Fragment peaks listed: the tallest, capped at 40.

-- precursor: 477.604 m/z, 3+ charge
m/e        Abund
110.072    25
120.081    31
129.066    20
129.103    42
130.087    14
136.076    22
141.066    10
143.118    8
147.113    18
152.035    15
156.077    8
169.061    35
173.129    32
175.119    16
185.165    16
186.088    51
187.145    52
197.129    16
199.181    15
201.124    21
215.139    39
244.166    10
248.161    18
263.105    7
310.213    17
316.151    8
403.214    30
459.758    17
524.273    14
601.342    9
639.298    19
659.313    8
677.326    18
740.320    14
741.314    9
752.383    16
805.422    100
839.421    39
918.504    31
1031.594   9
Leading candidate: GQLTILPERFEK [highly likely]
Mods: none | Monoisotopic mass: 1429.7929 Da | Bonds covered: 5 of 11 | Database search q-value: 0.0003 | Residues whose order the peaks leave open: G1-Q2, L3-T4, P7-E11
Peak labels:
y1 147.113
y6 805.422
y6++ 403.214
y7 918.504
y7++ 459.758
y8 1031.594
b2 186.088
y1-H2O 129.103
y1-NH3 130.087
b2-NH3 169.061
int(PERFE) 659.313
Imm-F 120.081

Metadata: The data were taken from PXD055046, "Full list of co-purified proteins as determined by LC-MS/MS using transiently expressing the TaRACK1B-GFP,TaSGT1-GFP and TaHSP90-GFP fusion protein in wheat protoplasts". The sample is from Triticum aestivum. Protoplasts harvested 16 h after transfection, lysed, immunoprecipitated on beads, glycine elution; SDS lysis, overnight trypsin digestion, C18 desalting; nanoLC (Easy nLC) Q Exactive LC-MS/MS, data-dependent acquisition. Sample conditions: material: protoplasts; genotype: transient expression of TaSGT1-GFP; treatment: bait TaSGT1-GFP; time: 16 h after transfection; extract: immunoprecipitation eluate. Proteolysis: trypsin. The fragmentation method was HCD.